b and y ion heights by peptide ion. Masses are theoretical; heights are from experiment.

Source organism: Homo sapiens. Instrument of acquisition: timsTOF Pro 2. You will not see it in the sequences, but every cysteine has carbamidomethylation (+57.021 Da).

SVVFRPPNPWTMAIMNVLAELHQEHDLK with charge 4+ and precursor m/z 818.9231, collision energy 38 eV
930.985 / 100 <y16^2>
706.861 / 80 <b12^2>
742.379 / 69 <b13^2>
773.405 / 66 <y13^2>
906.443 / 57 <y7>
996.506 / 56 <y17^2>
1219.607 / 54 <y10>
512.283 / 54 <y4>
897.494 / 54 <b8>
769.384 / 50 <y6>
895.467 / 48 <y15^2>
838.925 / 44 <y14^2>
590.817 / 43 <b10^2>
1332.691 / 42 <y11>
641.325 / 41 <y5>
641.341 / 41 <b11^2>
1047.030 / 39 <y18^2>
1188.596 / 39 <y20^2>
589.346 / 38 <b5>
1140.069 / 30 <y19^2>
1281.674 / 24 <b11>
1412.714 / 22 <b12>

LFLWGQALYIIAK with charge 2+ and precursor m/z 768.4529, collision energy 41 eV
976.583 / 100 <y9>
374.244 / 62 <b3>
607.381 / 47 <y5>
1162.662 / 43 <y10>
560.323 / 41 <b4>
218.150 / 32 <y2>
331.234 / 30 <y3>
261.160 / 26 <b2>
1275.746 / 25 <y11>
444.318 / 24 <y4>
791.503 / 22 <y7>
919.561 / 22 <y8>
745.403 / 18 <b6>
617.345 / 16 <b5>
720.465 / 16 <y6>
1092.588 / 11 <b9>
816.440 / 6 <b7>

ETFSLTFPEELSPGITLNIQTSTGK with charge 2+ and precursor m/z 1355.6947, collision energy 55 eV
621.320 / 100 <y6>
679.330 / 84 <b6>
493.262 / 82 <y5>
578.282 / 76 <b5>
465.198 / 75 <b4>
378.166 / 74 <b3>
734.404 / 73 <y7>
1062.579 / 62 <y10>
826.398 / 61 <b7>
923.451 / 60 <b8>
305.182 / 58 <y3>
1052.494 / 44 <b9>
1294.620 / 42 <b11>
1232.684 / 39 <y12>
1329.737 / 39 <y13>
848.447 / 38 <y8>
1416.769 / 19 <y14>
1381.652 / 19 <b12>

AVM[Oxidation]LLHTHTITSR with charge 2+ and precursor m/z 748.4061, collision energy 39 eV
815.437 / 100 <y7>
363.199 / 52 <y3>
952.496 / 49 <y8>
1178.664 / 44 <y10>
681.375 / 39 <b6>
431.232 / 36 <b4>
318.148 / 35 <b3>
577.330 / 34 <y5>
1325.699 / 34 <y11>
1065.580 / 29 <y9>
1133.614 / 29 <b10>
714.389 / 25 <y6>

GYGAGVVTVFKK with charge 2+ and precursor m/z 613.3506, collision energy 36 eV
721.461 / 100 <y6>
278.114 / 47 <b3>
948.588 / 43 <y9>
221.092 / 39 <b2>
406.172 / 36 <b5>
877.551 / 36 <y8>
521.345 / 29 <y4>
622.392 / 25 <y5>
1005.609 / 23 <y10>
604.309 / 23 <b7>
505.241 / 19 <b6>
422.276 / 17 <y3>
820.529 / 11 <y7>
275.208 / 10 <y2>

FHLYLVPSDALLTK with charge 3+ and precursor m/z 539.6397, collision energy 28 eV
844.477 / 100 <y8>
747.425 / 99 <y7>
285.135 / 83 <b2>
422.742 / 67 <y8^2>
660.393 / 63 <y6>
674.366 / 43 <b5>
398.219 / 39 <b3>
773.434 / 33 <b6>

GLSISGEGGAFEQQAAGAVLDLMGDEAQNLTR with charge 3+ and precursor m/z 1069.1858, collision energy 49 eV
389.251 / 100 <y3>
976.473 / 84 <b11>
1247.605 / 80 <y11>
1003.480 / 78 <y9>
701.346 / 72 <b8>
1362.632 / 64 <y12>
702.389 / 62 <y6>
631.352 / 49 <y5>
1432.670 / 44 <b15>
1134.521 / 22 <y10>
946.459 / 11 <y8>

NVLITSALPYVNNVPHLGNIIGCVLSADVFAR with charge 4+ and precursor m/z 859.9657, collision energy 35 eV
765.389 / 100 <y7>
1133.592 / 56 <y21^2>
678.357 / 48 <y6>
1009.047 / 45 <b19^2>
327.203 / 42 <b3>
440.287 / 35 <b4>
1171.672 / 30 <b11>
607.320 / 26 <y5>

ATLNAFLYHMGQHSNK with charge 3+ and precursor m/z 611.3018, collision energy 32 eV
830.407 / 100 <y14^2>
681.325 / 93 <y11^2>
773.865 / 72 <y13^2>
610.300 / 61 <b11^2>
801.367 / 60 <y7>
469.717 / 50 <y8^2>
716.843 / 48 <y12^2>
485.247 / 47 <y4>
400.219 / 46 <b4>
613.305 / 44 <y5>
607.790 / 41 <y10^2>
670.327 / 41 <y6>
938.426 / 39 <y8>
618.325 / 37 <b6>
286.176 / 36 <b3>
551.248 / 33 <y9^2>
1101.489 / 32 <y9>
348.188 / 29 <y3>
880.930 / 27 <y15^2>
471.256 / 26 <b5>
1214.573 / 21 <y10>

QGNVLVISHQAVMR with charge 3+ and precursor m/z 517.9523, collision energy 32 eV
828.414 / 100 <y7>
604.324 / 76 <y5>
741.382 / 57 <y6>
476.265 / 50 <y4>
941.499 / 46 <y8>
371.195 / 33 <y6^2>
405.228 / 30 <y3>
577.329 / 28 <y10^2>
471.253 / 26 <y8^2>
520.787 / 25 <y9^2>
414.711 / 25 <y7^2>
300.130 / 21 <b3>
712.396 / 21 <y13^2>
306.159 / 19 <y2>
1153.651 / 18 <y10>
626.863 / 18 <y11^2>
512.283 / 17 <b5>
1040.567 / 14 <y9>
724.435 / 13 <b7>
399.199 / 10 <b4>
1252.719 / 6 <y11>
538.796 / 2 <b10^2>
1246.690 / 2 <b12>

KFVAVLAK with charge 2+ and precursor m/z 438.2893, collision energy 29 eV
430.302 / 100 <y4>
545.345 / 97 <b5>
747.476 / 97 <y7>
600.408 / 92 <y6>
658.429 / 91 <b6>
375.239 / 81 <b3>
331.234 / 76 <y3>
729.466 / 53 <b7>
446.276 / 51 <b4>
501.340 / 22 <y5>

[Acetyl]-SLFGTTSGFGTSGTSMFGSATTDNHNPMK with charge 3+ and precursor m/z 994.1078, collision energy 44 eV
1122.986 / 100 <y22^2>
390.202 / 70 <b3>
992.430 / 60 <y19^2>
548.271 / 50 <b5>
1020.941 / 46 <y20^2>
1166.502 / 43 <y23^2>
564.759 / 42 <y10^2>
855.378 / 41 <y7>
1296.060 / 40 <y26^2>
489.249 / 39 <y4>
375.206 / 38 <y3>
1215.542 / 38 <y11>
793.373 / 37 <b8>
1094.475 / 37 <y21^2>
1217.026 / 33 <y24^2>
447.224 / 32 <b4>
1057.473 / 30 <y9>
740.351 / 30 <y6>
956.425 / 28 <y8>
1369.595 / 28 <y27^2>
941.907 / 27 <y18^2>
649.319 / 26 <b6>
1272.564 / 26 <y12>
1267.550 / 25 <y25^2>
1352.085 / 22 <b27^2>
1550.673 / 15 <y14>
626.308 / 4 <y5>

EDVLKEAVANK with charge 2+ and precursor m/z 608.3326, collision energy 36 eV
785.404 / 100 <b7>
955.509 / 67 <b9>
332.193 / 37 <y3>
884.472 / 32 <b8>
585.324 / 32 <b5>
261.156 / 26 <y2>

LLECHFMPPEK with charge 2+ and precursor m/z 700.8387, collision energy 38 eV
470.261 / 100 <y4>
748.370 / 93 <y6>
1045.459 / 85 <y8>
800.376 / 80 <b6>
516.249 / 62 <b4>
931.416 / 54 <b7>
1174.502 / 12 <y9>